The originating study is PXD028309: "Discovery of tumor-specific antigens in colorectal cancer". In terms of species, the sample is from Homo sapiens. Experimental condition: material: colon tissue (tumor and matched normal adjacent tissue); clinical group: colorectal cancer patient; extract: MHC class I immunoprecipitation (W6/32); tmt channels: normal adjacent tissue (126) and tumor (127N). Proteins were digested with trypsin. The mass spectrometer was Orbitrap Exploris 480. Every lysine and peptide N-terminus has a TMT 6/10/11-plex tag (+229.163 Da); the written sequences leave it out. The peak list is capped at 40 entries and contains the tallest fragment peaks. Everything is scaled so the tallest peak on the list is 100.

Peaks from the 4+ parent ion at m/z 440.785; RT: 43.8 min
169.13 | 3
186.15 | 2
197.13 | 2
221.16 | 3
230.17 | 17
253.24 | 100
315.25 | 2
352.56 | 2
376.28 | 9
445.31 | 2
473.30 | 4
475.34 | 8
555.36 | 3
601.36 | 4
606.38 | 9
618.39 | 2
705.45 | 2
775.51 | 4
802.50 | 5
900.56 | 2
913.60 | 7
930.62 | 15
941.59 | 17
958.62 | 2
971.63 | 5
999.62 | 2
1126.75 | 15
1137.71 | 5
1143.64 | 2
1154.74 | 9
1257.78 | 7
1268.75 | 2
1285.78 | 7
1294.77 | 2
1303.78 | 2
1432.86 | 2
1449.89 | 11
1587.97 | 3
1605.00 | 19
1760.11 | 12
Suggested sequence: RSQKPVMVK (prob. 99%)
Mods: only the fixed ones; Chemical formula: C70[13C]12H145N18[15N]3O18S; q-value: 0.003; From protein: Large ribosomal subunit protein eL28 (RPL28, P46779); Residues: 119-127; Neutral mass: 1759.111 Da; Specificity: one end was not made by the enzyme; Order taken from the database: R1-S2
Fragment assignments: {"b4-NH3": 941.59, "cleaved tag": 230.17, "a6": 1126.75, "a4": 930.62, "p": 1760.11, "b6": 1154.74, "y1": 376.28, "y3": 606.38, "y2": 475.34, "b7": 1285.78, "a7": 1257.78, "y5": 802.50, "b6-NH3": 1137.71, "b3": 601.36, "b2": 473.30, "b4": 958.62, "a2": 445.31, "b5+++": 352.56, "b7-NH3": 1268.75, "y4": 705.45}